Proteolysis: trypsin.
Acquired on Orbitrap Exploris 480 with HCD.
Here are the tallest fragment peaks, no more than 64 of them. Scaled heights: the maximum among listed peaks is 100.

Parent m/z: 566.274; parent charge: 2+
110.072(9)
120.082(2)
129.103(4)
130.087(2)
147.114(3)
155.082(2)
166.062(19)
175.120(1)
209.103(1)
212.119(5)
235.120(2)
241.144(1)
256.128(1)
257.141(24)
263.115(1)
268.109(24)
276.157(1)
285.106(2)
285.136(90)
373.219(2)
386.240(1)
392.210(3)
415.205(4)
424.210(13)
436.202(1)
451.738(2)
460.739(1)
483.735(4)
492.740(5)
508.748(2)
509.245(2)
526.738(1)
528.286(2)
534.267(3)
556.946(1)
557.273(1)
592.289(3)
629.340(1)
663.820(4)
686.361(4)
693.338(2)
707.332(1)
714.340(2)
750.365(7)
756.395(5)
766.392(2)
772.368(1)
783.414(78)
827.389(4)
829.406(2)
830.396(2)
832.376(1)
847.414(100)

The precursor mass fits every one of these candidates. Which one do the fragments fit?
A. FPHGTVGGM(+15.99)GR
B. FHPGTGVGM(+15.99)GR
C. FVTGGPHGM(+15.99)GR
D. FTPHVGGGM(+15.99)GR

B fits best. b and y ions matched: 6 for A, 9 for B, 3 for C and 3 for D.

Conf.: confident, 99%
Peak assignments: 175.120 = y1 +R, 436.202 = y4 +GM(+15.99)G, 592.289 = y6 +GV, 693.338 = y7 +T, 750.365 = y8 +G, 847.414 = y9 +P, 424.210 = y9(2+), 492.740 = y10(2+) +H, 285.136 = b2 +FH, 629.340 = y7-CH4SO, 686.361 = y8-CH4SO, 783.414 = y9-CH4SO, 829.406 = y9-H2O, 392.210 = y9-CH4SO(2+), 415.205 = y9-H2O(2+), 460.739 = y10-CH4SO(2+), 483.735 = y10-H2O(2+), 257.141 = a2, 557.273 = prec-H2O(2+), 155.082 = int. PG, 235.120 = int. HP, 256.128 = int. PGT, 110.072 = imm H, 120.082 = imm F